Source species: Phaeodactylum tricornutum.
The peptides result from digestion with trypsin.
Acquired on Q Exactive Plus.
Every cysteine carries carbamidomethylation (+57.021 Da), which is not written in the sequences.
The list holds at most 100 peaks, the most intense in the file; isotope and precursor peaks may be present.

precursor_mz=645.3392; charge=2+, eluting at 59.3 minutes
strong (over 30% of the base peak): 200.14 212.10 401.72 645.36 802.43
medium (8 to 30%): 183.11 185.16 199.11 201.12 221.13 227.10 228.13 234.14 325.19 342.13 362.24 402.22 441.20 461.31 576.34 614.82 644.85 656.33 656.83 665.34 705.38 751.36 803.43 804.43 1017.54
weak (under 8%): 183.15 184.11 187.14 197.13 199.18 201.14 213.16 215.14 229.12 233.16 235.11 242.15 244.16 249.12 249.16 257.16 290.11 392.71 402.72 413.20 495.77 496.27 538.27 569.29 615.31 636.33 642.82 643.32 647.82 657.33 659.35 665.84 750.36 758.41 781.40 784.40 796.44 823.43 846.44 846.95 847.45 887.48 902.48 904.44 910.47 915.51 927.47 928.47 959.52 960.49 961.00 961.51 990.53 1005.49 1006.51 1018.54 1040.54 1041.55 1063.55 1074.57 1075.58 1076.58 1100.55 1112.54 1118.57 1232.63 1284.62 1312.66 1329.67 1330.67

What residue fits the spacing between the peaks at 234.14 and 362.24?
It works out to 128.10, which fits lysine (K) (residue mass 128.09).

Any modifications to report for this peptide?
Negative.

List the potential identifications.
GTDTIPEDVKSK, probability 90%

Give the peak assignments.
802.43  y7
401.72  y7 2+
803.43  y7 isotope
342.13  int PED
656.33  int PEDVKS
402.22  y7 2+ isotope
705.38  y6
461.31  y4
441.20  int PEDV
362.24  y3
234.14  y2
576.34  y5
804.43  y7 2nd isotope
657.33  int PEDVKS isotope
392.71  y7-H2O 2+
569.29  int PEDVK
1232.63  y11
402.72  y7 2+ 2nd isotope
636.33  precursor-H2O 2+
915.51  y8